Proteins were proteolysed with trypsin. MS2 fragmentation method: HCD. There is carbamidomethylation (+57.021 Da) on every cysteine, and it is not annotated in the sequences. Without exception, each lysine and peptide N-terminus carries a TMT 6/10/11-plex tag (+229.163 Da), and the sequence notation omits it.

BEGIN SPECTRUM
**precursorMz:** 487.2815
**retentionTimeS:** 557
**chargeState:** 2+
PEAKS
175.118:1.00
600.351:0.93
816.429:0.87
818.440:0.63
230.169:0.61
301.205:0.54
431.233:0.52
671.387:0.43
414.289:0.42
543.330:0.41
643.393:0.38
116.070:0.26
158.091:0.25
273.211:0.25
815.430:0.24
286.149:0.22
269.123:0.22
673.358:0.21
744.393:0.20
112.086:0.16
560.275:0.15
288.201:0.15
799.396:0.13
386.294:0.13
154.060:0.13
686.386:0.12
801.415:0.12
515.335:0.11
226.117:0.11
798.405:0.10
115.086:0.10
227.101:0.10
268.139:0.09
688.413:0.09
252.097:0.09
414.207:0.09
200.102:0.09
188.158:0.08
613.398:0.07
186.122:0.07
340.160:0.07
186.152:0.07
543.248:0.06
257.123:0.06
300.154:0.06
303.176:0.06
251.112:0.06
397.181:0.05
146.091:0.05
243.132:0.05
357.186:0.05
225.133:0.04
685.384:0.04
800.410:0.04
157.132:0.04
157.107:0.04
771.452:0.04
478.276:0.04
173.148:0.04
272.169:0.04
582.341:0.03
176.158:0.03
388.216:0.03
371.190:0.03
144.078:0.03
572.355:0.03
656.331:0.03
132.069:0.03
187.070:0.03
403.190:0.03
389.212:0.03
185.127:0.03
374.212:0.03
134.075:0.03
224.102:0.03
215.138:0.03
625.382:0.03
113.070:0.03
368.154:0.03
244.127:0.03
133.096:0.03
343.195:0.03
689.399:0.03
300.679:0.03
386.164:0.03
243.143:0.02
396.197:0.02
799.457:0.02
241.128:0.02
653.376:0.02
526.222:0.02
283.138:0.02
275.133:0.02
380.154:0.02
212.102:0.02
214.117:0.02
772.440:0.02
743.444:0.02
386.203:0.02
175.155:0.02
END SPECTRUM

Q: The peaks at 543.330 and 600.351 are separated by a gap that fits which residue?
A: It works out to 57.021, which fits glycine (G) (residue mass 57.021).

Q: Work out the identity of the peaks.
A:
mz,ion
175.118,y1 +R
303.176,y2 +Q
374.212,y3 +A
431.233,y4 +G
560.275,y5 +E
673.358,y6 +I
301.205,b1 +A
414.289,b2 +I
543.330,b3 +E
600.351,b4 +G
671.387,b5 +A
157.107,y1-H2O
158.091,y1-NH3
286.149,y2-NH3
357.186,y3-NH3
414.207,y4-NH3
543.248,y5-NH3
656.331,y6-NH3
582.341,b4-H2O
653.376,b5-H2O
273.211,a1
386.294,a2
515.335,a3
572.355,a4
643.393,a5
478.276,precursor-H2O 2+
187.070,EG internal
200.102,AQ internal
215.138,IE-CO internal
243.132,IE internal
257.123,GAQ internal
300.154,IEG internal
371.190,IEGA internal
386.164,EGAQ internal
112.086,imm(R-NH3)
230.169,tag ion

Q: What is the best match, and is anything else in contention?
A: AIEGAQR [confident]

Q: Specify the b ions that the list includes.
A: b1, b2, b3, b4 and b5.